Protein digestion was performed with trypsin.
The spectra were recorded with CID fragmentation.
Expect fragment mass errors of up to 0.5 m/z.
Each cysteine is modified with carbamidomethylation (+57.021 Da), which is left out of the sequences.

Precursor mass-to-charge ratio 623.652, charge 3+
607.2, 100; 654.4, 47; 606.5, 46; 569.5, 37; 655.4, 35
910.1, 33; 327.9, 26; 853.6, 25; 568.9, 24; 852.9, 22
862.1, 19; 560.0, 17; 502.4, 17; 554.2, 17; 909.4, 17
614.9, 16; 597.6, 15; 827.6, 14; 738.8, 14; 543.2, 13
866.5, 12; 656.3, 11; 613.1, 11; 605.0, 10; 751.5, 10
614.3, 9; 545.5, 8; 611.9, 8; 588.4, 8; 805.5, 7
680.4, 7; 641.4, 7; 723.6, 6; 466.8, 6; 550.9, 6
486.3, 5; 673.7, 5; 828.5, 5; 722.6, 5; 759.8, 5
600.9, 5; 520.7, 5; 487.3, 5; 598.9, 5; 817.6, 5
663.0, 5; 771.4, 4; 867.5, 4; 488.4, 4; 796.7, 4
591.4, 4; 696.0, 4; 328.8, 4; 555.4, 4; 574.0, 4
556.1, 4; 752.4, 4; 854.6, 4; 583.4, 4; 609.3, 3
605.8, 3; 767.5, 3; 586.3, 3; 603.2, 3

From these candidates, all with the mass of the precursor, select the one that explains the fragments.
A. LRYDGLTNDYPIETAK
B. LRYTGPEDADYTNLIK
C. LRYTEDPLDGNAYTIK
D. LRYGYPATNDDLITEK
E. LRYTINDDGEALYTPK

B, i.e. LRYTGPEDADYTNLIK.

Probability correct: 0.99
Peak assignments: 588.4 y5; 751.5 y6; 866.5 y7; 817.6 b7; 466.8 b8^2; 502.4 b9^2; 560.0 b10^2; 641.4 b11^2; 805.5 b14^2; 862.1 b15^2; 852.9 b15-18^2; 752.4 y6 13C; 867.5 y7 13C